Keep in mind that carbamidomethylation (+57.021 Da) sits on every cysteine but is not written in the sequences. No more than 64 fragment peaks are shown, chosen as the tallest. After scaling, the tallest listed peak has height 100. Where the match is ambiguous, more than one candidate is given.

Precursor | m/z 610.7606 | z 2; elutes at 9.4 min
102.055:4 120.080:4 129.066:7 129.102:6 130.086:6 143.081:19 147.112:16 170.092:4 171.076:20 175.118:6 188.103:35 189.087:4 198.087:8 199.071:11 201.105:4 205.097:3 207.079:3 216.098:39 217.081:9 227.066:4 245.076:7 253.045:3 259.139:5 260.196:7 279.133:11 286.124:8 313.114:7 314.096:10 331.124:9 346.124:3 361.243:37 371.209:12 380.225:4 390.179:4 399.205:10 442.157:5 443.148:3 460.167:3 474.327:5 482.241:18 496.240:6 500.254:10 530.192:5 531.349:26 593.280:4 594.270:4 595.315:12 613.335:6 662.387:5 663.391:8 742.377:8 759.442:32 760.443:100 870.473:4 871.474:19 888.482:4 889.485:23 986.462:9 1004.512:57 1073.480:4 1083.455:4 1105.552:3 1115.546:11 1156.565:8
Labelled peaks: {"y1": 147.11, "y4": 496.24, "y5": 595.32, "y6": 742.38, "y9": 1073.48, "y1-H2O": 129.10, "y1-NH3": 130.09, "b2-CH4SO": 171.08, "a2": 207.08, "immonium E": 102.06, "immonium F": 120.08}
Hits: {"M(+15.99)SDEFVDSFK": "very likely"}
Monoisotopic mass: 1219.5067 Da; Precursor mass error: -0.0 ppm; Explained intensity: 12%; Bonds covered: 5 of 9; Neutral mass: 1219.507 Da

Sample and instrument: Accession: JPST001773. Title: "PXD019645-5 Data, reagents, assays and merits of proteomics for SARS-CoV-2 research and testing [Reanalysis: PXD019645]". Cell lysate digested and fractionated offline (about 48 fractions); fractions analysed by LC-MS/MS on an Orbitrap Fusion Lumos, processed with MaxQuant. The peptides result from digestion with trypsin. The instrument in this experiment was Orbitrap Fusion Lumos.